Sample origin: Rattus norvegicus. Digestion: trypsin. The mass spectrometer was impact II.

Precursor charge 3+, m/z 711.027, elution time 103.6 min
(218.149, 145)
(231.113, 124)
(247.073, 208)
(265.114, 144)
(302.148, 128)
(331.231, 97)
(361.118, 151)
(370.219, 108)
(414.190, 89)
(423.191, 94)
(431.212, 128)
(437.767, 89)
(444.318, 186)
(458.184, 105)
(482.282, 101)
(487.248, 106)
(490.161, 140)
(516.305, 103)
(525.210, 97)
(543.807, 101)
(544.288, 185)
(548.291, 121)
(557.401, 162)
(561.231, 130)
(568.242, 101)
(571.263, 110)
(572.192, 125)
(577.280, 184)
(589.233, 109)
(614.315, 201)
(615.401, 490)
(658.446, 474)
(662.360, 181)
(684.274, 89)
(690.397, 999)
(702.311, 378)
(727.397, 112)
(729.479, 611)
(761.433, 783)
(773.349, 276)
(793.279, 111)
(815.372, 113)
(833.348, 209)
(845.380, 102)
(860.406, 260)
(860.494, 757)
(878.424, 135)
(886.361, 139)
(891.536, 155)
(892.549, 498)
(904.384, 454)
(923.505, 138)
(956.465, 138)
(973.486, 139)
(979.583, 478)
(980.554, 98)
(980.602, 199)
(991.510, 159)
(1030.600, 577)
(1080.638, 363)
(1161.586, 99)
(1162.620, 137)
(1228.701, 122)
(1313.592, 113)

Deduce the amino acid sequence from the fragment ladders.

The neutral mass calculated from the precursor m/z 711.027 and charge 3+ is 2130.059 Da.

y-ion ladder, read starting at the C-terminus, from H2O plus a proton (19.018):
y2 218.149: +199.131 = a gap that may be A + K (this step gives no order)
y3 331.231: +113.082 = L/I
y4 444.318: +113.087 = L/I
y5 557.401: +113.083 = L/I
y6 658.446: +101.045 = T
y7 729.479: +71.033 = A
y8 892.549: +163.070 = Y
y9 979.583: +87.034 = S
y10 1080.638: +101.055 = T
From the end of the y ladder to the whole peptide (MH+): 1050.43 = a gap that this step does not resolve

Reading from the N-terminal end, the b series starts at a proton (1.007):
b2 247.073: +246.066 = a gap that may be D + M (this step gives no order)
b3 361.118: +114.045 = N
b4 490.161: +129.043 = E
b5 589.233: +99.072 = V
b6 702.311: +113.078 = L/I
b7 833.348: +131.037 = M
b8 904.384: +71.036 = A

From b 904.384, y 1080.638 and the neutral mass: 147.05 = F

These steps get as far as <246.066>NEVLMAFTSYATLLL<199.131>, leaving the gaps open. Read L as L or I.

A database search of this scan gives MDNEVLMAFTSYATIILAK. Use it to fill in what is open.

246.066: MD, 246.067 by calculation
199.131: AK, 199.132 by calculation
Whole peptide: calculated 2130.074 Da, measured 2130.059.

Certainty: 0.99
Ions assigned: {"y2+": 218.149, "b2+": 247.073, "y3+": 331.231, "b3+": 361.118, "y8-H2O++": 437.767, "y4+": 444.318, "DNEV internal": 458.184, "b4+": 490.161, "y5+": 557.401, "a5+": 561.231, "b5-NH3+": 572.192, "b5+": 589.233, "y6+": 658.446, "b6+": 702.311, "y7+": 729.479, "b7+": 833.348, "y8+": 892.549, "b8+": 904.384, "y9+": 979.583, "y18-H2O++": 991.510, "y10+": 1080.638}